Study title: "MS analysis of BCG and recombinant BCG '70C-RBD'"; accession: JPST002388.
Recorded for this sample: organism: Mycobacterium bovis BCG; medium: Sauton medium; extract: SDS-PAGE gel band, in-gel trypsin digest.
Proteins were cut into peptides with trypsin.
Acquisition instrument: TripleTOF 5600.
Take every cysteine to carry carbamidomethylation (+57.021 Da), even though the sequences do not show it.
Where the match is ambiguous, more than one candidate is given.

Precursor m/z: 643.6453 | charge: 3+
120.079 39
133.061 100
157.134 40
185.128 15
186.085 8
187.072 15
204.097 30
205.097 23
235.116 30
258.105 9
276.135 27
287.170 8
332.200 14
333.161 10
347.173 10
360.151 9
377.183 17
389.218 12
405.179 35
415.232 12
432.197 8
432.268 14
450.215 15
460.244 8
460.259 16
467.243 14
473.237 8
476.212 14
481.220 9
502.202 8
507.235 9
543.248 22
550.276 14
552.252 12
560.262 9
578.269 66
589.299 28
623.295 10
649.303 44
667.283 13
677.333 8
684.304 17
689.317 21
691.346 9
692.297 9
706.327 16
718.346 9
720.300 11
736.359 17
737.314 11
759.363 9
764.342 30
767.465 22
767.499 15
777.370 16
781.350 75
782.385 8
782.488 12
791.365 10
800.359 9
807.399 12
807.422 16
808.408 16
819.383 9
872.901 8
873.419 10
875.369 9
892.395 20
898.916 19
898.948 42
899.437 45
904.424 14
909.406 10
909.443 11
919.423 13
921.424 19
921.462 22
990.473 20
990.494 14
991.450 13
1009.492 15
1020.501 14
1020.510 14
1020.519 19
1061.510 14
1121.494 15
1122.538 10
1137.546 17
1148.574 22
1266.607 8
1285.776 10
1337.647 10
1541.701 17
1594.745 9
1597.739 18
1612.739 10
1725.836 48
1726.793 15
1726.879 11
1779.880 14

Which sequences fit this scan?
ALFGAEFANVQPHSGAQAN
Conf.: near certain, 99%
Alternative assignments: -

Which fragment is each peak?
133.061	y1 +N
204.097	y2 +A
684.304	y7
781.350	y8 +P
909.406	y9 +Q
1122.538	y11 +NV
872.901	y17++
185.128	b2 +AL
332.200	b3 +F
389.218	b4 +G
460.259	b5 +A
589.299	b6 +E
736.359	b7 +F
807.399	b8 +A
921.462	b9 +N
1020.510	b10 +V
1148.574	b11 +Q
1597.739	b16
1725.836	b17 +Q
898.948	b18++ +A
186.085	y2-H2O
187.072	y2-NH3
667.283	y7-NH3
764.342	y8-NH3
892.395	y9-NH3
990.473	y10-H2O
991.450	y10-NH3
1726.793	y17-H2O
718.346	b7-H2O
904.424	b9-NH3
1779.880	b18-NH3
157.134	a2
205.097	internal FG
235.116	internal PH
258.105	internal GAE
276.135	internal FGA
405.179	internal FGAE
450.215	internal QPHS
578.269	internal PHSGAQ
120.079	Imm-F
899.437	b18++ isotope

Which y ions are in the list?
y1, y2, y7, y8, y9, y11 and y17.